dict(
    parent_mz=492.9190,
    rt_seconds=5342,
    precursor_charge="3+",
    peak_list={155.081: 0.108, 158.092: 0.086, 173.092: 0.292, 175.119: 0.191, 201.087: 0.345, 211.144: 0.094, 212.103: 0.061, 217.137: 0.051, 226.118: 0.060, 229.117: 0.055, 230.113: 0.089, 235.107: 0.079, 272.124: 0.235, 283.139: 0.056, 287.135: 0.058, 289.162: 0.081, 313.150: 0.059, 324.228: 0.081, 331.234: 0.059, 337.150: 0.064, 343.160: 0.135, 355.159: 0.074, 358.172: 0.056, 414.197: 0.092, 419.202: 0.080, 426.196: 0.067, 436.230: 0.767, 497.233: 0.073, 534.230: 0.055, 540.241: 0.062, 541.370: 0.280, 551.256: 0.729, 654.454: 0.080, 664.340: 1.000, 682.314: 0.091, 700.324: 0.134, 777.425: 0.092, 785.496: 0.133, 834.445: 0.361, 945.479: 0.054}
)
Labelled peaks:
* 664.340 = y5
* 436.230 = y3
* 551.256 = y4
* 834.445 = y7
* 201.087 = AE internal
* 173.092 = AT internal
* 272.124 = b3
* 175.119 = y1
* 343.160 = b4
* 700.324 = b8
* 155.081 = AT-H2O internal
* 414.197 = b5
* 777.425 = y6
* 682.314 = b8-H2O
* 230.113 = TQ internal
* 158.092 = y1-NH3
* 289.162 = y2
* 419.202 = y3-NH3
* 497.233 = b6-H2O
* 212.103 = TQ-H2O internal
* 287.135 = TQG internal
* 358.172 = ATQG internal
* 229.117 = LD internal
* 534.230 = y4-NH3
* 945.479 = y8-NH3
Sequences that fit:
1) AAEAATQGILDFNR	99%
PTMs: none
Molecular formula: C63H101N19O22
Theoretical neutral mass: 1475.7369 Da
Precursor error: -1.1 ppm
Share of listed intensity explained: 80%
Taxon: Ruegeria pomeroyi
Measured neutral mass: 1475.735 Da
Order not shown by the fragments: A1-E3, T6-Q7

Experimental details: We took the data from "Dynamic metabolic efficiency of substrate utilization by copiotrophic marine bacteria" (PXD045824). Species listed for the study: Alteromonas macleodii and Ruegeria pomeroyi DSS-3. Sample details: strain: DSS-3; material: cells; medium: acetate. Proteins were digested with trypsin. Mass spectrometer: Orbitrap Fusion.